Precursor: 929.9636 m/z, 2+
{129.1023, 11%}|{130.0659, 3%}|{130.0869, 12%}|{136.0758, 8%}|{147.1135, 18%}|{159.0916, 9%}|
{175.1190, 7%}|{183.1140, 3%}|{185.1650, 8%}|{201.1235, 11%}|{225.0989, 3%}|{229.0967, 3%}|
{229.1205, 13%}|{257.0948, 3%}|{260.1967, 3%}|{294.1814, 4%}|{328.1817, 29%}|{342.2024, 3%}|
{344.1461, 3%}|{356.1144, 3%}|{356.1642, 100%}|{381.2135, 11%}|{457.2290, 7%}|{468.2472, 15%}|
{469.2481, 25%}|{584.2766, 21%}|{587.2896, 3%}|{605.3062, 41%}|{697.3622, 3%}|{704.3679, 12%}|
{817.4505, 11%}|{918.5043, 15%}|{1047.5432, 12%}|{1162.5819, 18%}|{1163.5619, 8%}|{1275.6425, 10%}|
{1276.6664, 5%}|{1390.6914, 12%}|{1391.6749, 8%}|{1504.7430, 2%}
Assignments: 147.1135 = y1 +K, 294.1814 = y2 +F, 381.2135 = y3 +S, 468.2472 = y4 +S, 605.3062 = y5 +H, 704.3679 = y6 +V, 817.4505 = y7 +L, 918.5043 = y8 +T, 1047.5432 = y9 +E, 1162.5819 = y10 +D, 1275.6425 = y11 +L, 1390.6914 = y12 +D, 257.0948 = b2 +C[+39.9949]L, 356.1642 = b3 +V, 469.2481 = b4 +L, 584.2766 = b5 +D, 697.3622 = b6 +L, 1391.6749 = b12, 129.1023 = y1-H2O, 130.0869 = y1-NH3, 587.2896 = y5-H2O, 229.0967 = a2, 201.1235 = int(LD-CO), 225.0989 = int(HS), 229.1205 = int(LD), 342.2024 = int(LDL), 344.1461 = int(DLD), 457.2290 = int(LDLD)
Assignment: C[+39.9949]LVLDLDETLVHSSFK
Assignment confidence: leaning, 75%
Alternatives: none of these (doubtful, 25%)

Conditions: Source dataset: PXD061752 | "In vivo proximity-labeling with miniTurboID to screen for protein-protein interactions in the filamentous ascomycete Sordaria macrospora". Species: Sordaria macrospora. The sample: material: mycelium, biotin affinity-enriched proteins; medium: Biomalt maize medium. The protease used was trypsin. These spectra were measured on Q Exactive HF. Peaks come from MaxQuant's processed lists, in which most multiply charged fragments are given as 1+.